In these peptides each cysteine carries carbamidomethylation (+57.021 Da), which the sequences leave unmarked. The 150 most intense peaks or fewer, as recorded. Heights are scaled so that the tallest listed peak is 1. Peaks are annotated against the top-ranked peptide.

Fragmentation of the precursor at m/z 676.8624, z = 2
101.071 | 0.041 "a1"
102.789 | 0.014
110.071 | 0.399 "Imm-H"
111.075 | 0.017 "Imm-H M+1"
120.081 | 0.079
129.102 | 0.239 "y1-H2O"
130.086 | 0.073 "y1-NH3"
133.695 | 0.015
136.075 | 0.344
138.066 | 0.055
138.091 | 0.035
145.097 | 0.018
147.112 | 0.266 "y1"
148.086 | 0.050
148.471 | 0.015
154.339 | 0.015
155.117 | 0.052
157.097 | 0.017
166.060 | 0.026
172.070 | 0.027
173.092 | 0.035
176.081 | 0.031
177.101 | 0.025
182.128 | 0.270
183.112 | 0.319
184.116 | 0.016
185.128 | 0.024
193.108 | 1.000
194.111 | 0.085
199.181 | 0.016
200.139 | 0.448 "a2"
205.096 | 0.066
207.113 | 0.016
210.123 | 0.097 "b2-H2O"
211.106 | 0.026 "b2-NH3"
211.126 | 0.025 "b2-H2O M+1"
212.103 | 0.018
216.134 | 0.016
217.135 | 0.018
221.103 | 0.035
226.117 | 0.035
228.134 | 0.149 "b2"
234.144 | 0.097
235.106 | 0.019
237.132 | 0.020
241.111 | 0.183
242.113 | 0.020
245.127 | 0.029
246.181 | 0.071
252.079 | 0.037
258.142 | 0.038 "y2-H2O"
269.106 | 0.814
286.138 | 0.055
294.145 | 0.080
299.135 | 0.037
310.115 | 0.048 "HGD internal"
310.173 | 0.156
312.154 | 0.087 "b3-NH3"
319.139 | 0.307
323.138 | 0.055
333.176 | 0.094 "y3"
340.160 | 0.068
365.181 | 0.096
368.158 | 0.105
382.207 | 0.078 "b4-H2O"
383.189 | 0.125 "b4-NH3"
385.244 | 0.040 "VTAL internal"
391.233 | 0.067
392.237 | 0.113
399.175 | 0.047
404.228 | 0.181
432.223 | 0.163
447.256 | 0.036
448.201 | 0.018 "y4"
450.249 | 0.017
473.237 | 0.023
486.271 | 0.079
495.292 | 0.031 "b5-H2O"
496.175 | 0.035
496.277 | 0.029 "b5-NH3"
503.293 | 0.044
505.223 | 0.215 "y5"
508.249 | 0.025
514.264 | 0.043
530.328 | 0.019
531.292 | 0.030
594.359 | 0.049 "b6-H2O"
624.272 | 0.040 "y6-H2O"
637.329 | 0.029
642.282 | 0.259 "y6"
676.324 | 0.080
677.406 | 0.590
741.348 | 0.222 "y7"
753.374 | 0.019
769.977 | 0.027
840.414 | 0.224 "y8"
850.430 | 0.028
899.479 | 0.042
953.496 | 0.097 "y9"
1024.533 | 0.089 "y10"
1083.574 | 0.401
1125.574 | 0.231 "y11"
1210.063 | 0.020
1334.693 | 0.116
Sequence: QVTALVVHGDGEK, probability 99%
Chemical formula: C58H97N17O20
Monoisotopic mass: 1351.7096 Da
Precursor error: +0.5 ppm
Share of listed intensity explained: 34%
Bond coverage: 10 of 12
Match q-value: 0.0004
Observed mass: 1351.710 Da
Residues whose order the peaks leave open: Q1-V2, G11-E12

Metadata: The protease here was trypsin. Analysis was carried out on Q Exactive. Note that fragments of known charge are reported as if singly charged.